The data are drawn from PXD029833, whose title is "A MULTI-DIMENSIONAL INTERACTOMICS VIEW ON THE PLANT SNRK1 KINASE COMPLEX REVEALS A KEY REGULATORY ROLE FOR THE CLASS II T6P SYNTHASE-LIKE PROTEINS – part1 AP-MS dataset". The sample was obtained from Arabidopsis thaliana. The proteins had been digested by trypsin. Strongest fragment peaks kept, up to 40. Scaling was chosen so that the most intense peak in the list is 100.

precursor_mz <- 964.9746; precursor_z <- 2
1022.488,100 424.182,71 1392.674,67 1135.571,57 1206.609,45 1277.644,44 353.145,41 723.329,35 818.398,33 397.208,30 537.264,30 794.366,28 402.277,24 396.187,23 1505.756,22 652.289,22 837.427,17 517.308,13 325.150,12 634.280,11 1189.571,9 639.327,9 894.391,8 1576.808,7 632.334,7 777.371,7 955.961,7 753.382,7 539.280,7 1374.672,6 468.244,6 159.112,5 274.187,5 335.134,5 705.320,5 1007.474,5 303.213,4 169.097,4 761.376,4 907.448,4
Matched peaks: 303.213 y2 +RK, 402.277 y3 +V, 517.308 y4 +D, 632.334 y5 +D, 761.376 y6 +E, 818.398 y7 +G, 1022.488 y9 +GF, 1135.571 y10 +L, 1206.609 y11 +A, 1277.644 y12 +A, 639.327 y12^2, 1392.674 y13 +D, 1505.756 y14 +L, 753.382 y14^2, 837.427 y16^2 +PA, 353.145 b4, 424.182 b5 +A, 537.264 b6 +L, 652.289 b7 +D, 723.329 b8 +A, 794.366 b9 +A, 907.448 b10 +L, 1374.672 y13-H2O, 335.134 b4-H2O, 634.280 b7-H2O, 705.320 b8-H2O, 325.150 a4, 396.187 a5, 955.961 precursor-H2O^2, 169.097 PA internal, 397.208 PALD internal, 468.244 PALDA internal, 539.280 PALDAA internal
Top hit: [Gln->pyro-Glu]-QGSPALDAALGFGEDDVRK 0.99
Mods: cyclisation to pyroglutamate on the N-terminus | Chemical formula: C83H129N23O30 | Monoisotopic mass: 1927.9276 Da | Mass error: +3.7 ppm | Share of listed intensity explained: 94% | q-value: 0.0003